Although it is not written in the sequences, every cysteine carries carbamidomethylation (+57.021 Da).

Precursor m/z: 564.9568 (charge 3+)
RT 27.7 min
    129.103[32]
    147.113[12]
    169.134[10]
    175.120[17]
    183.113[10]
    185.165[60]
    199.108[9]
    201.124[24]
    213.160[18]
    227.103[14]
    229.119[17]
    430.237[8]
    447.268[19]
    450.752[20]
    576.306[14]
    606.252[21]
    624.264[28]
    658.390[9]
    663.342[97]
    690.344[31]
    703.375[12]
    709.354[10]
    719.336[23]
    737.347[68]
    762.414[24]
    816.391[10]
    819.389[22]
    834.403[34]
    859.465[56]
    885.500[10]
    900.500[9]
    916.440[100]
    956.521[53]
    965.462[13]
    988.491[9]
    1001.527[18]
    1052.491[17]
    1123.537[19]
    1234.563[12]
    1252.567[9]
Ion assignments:
175.120,y1 +R
447.268,y4 +SGK
576.306,y5 +E
663.342,y6 +S
762.414,y7 +V
859.465,y8 +P
430.237,y8^2+
956.521,y9 +P
624.264,b5
737.347,b6 +I
834.403,b7 +P
606.252,b5-H2O
719.336,b6-H2O
816.391,b7-H2O
709.354,a6
201.124,internal LD-CO
229.119,internal LD
Top hit: EEHLDIPPVSESGKR, probability 99%
Elemental formula: C72H117N21O26
Explained intensity: 52%
Species: Sordaria macrospora

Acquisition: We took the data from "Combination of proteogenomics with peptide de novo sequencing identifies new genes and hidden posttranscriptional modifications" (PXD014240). Material from Sordaria macrospora was analysed. Recorded for this sample: strain: R19027 (wild type); genotype: wild type; genome: PRJNA391581; material: mycelium; time: 7 days; medium: BMM liquid medium; method: trypsin digestion, pH 8. Peptides were produced with trypsin as the protease.